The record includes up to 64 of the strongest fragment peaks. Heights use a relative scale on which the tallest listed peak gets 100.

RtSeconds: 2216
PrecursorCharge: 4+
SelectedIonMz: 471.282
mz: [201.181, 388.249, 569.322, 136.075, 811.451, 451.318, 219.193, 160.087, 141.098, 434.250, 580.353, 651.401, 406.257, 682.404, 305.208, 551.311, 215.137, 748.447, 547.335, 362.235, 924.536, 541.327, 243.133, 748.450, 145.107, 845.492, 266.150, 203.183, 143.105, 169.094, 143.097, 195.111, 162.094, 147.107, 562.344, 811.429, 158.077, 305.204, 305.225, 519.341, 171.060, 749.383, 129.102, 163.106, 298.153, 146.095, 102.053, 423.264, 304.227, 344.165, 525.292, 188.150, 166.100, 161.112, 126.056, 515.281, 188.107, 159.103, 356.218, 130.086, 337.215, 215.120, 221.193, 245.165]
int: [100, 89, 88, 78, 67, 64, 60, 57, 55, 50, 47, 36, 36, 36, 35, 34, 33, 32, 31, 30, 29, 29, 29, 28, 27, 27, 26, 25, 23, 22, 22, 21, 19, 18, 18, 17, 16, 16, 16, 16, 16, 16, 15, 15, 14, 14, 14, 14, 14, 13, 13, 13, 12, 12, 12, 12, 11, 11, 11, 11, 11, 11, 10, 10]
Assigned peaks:
569.322 b(2)
136.075 immonium Y
811.451 b(4)
451.318 y(1)
580.353 y(2)
651.401 y(3)
406.257 b(1)
682.404 b(3)
551.311 b(2)-H2O
924.536 b(5)
541.327 a(2)
748.450 y(4)
845.492 y(5)
266.150 int. PPA
562.344 y(2)-H2O
102.053 immonium E
423.264 y(5)++
356.218 int. IEL
Putative peptide: (itraq8)-TYIELLPPAEK(itraq8) - 0.99
PTMs: an iTRAQ 8-plex tag on the N-terminus and an iTRAQ 8-plex tag on K11; Calculated monoisotopic mass: 1881.1073 Da; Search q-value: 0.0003; Source protein: Sorbin and SH3 domain-containing protein 1 (Sorbs1, Q62417); Position in protein: 1101-1111

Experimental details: This sample is of Mus musculus origin. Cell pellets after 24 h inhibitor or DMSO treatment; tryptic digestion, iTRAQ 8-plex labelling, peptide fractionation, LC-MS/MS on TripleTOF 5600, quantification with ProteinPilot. Sample details: material: cultured fibroblast cells; time: 24 h treatment; medium: DMEM with 10% fetal bovine serum; mixed in run: normal NIH-3T3 and Ras-transformed NIH-3T3 cells treated with vehicle (DMSO), geldanamycin, PU-H71 or pochoxime A. The proteins were cleaved with trypsin. The instrument was TripleTOF 5600.